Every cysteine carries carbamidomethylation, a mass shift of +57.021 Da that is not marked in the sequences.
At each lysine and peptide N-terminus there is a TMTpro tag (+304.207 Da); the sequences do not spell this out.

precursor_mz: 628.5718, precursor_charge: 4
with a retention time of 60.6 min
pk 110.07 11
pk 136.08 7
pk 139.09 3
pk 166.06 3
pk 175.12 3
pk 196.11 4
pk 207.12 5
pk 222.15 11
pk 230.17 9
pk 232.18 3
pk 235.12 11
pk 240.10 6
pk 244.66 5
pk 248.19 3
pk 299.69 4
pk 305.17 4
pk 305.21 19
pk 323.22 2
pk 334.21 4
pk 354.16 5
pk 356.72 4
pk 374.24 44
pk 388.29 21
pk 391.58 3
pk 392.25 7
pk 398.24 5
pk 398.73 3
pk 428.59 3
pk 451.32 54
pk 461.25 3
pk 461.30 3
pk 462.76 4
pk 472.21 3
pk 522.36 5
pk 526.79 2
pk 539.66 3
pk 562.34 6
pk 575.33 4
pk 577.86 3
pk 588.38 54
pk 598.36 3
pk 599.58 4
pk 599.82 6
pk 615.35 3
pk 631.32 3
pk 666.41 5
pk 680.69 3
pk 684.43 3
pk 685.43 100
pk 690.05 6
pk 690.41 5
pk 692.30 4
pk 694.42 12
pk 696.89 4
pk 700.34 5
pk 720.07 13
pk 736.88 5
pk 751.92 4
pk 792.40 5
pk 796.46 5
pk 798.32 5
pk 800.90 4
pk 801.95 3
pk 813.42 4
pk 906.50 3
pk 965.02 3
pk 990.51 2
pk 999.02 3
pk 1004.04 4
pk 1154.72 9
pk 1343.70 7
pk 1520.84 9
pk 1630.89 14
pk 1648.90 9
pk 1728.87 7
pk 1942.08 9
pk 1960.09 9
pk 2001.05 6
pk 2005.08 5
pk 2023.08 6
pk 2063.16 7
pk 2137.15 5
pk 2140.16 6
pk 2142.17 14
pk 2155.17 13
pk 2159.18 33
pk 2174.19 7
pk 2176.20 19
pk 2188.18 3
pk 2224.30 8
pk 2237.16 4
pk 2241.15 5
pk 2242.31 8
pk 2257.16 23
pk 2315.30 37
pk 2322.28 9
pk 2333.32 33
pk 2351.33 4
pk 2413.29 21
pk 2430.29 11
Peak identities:
imm H: 110.07
whole tag: 305.21
y4-17(2+): 398.73
y1: 451.32
y5-17(2+): 462.76
b1: 472.21
y6-18(2+): 526.79
y2: 588.38
b3-98: 631.32
y11(3+): 680.69
y3: 685.43
internal KEQ: 690.41
b7-98(2+): 736.88
y4-17: 796.46
b4-98: 798.32
b8-98(2+): 800.90
b6-98: 1343.70
b9-98: 1728.87
y11-98: 1942.08
Rank 1: S(ph)PCS(ph)LKEQQPHK
Confidence: very strong
Mods: phosphorylation on S1 and phosphorylation on S4
Elemental formula: C84[13C]21H176N22[15N]6O35P2S
Calculated monoisotopic mass: 2510.2575 Da
Error: +0.2 ppm
Matched intensity: 32%
Backbone bonds with an ion: 4 of 11
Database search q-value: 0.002

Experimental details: The analysed material came from Rattus norvegicus. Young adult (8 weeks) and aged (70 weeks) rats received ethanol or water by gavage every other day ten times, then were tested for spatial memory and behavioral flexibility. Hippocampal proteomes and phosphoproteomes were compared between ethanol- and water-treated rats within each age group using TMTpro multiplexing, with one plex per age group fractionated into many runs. Experimental condition: material: hippocampus; time: young adult (8 weeks old at start); extract: phosphopeptide enrichment; tmt mix: ethanol gavage and water gavage rats; fraction: 3. The digestion used trypsin. Data acquired on Q Exactive HF.